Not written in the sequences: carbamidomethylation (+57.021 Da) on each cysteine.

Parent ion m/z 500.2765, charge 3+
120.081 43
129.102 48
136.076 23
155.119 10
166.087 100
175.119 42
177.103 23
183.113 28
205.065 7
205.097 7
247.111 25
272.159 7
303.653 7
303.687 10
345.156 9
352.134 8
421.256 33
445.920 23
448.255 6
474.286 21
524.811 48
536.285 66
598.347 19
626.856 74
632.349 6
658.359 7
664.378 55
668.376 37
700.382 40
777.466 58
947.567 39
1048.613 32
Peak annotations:
175.119	y1 +R
421.256	y3 +FV
536.285	y4 +D
664.378	y5 +K
777.466	y6 +L
947.567	y8 +GL
474.286	y8++
1048.613	y9 +T
524.811	y9++
598.347	y10++ +F
626.856	y11++ +G
700.382	y12++ +M[Oxidation]
247.111	b2 +VM[Oxidation]
668.376	y12-CH4SO++
183.113	b2-CH4SO
658.359	b7-CH4SO
177.103	int(GF-CO)
205.065	int(M[Oxidation]G)
205.097	int(GF)
272.159	int(TGL)
352.134	int(M[Oxidation]GF)
120.081	immonium F
Leading candidate: VM[Oxidation]GFTGLLKDFVR
Certainty: 99%
PTMs: oxidation on M2 | Molecular formula: C69H111N17O18S | Monoisotopic mass: 1497.8014 Da | Bond coverage: 10 of 12 | Order taken from the database: G6-L7, F11-V12

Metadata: In terms of species, the sample is from Burkholderia sp. H5.7(2011). Sample conditions: strain: SRS-46; genome: SAMN08567954; material: cells; treatment: untreated (no uranium); dose: 0 µM uranium; time: 1 day; medium: 4 M medium with 0.04% yeast extract. The proteins underwent trypsin digestion. Acquired on Q Exactive.